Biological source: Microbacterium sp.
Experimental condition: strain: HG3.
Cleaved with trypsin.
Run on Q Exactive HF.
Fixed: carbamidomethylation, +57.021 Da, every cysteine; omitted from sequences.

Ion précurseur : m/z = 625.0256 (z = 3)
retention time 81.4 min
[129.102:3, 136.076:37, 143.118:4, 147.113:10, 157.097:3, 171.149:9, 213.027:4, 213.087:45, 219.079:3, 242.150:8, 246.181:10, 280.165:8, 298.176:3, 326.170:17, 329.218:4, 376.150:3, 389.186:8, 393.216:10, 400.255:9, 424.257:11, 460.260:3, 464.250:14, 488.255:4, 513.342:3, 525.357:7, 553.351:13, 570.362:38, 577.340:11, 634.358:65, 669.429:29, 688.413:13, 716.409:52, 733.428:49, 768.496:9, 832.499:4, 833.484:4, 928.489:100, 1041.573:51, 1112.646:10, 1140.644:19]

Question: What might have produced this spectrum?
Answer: RPISVYPDLVVGLAM[+15.9949]VK
Reliability: 99%

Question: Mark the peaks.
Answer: b8 (928.489), y6 (634.358), b6 (716.409), b9 (1041.573), y7 (733.428), int PD (213.087), y6-CH4SO (570.362), Imm-Y (136.076), y7-CH4SO (669.429), b10 (1140.644), int PDL (326.170), y4 (464.250), b5 (553.351), a6 (688.413), y5 (577.340), y3 (393.216), y1 (147.113), y2 (246.181), a10 (1112.646), y8-CH4SO (768.496), y4-CH4SO (400.255), int GLA (242.150), int GLAM[+15.9949] (389.186), int PIS-H2O (280.165), y3-CH4SO (329.218), y8 (832.499), y1-H2O (129.102), int VG (157.097), int PIS (298.176), y5-CH4SO (513.342), int AM[+15.9949] (219.079), int YPD (376.150)

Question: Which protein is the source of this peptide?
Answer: Aspartate ammonia-lyase (PWF71_09765, A0AAJ5V9R9, Microbacterium maritypicum), residues 43 to 59; number of other genes with the same peptide: 1.

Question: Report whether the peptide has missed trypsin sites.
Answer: Missed cleavages: none.

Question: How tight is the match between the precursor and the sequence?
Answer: theoretical_mz=625.0254; error=+0.4 ppm.

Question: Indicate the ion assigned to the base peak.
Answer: Identity of m/z 928.489: b8 - the first 8 residues (RPISVYPD), charge 1+.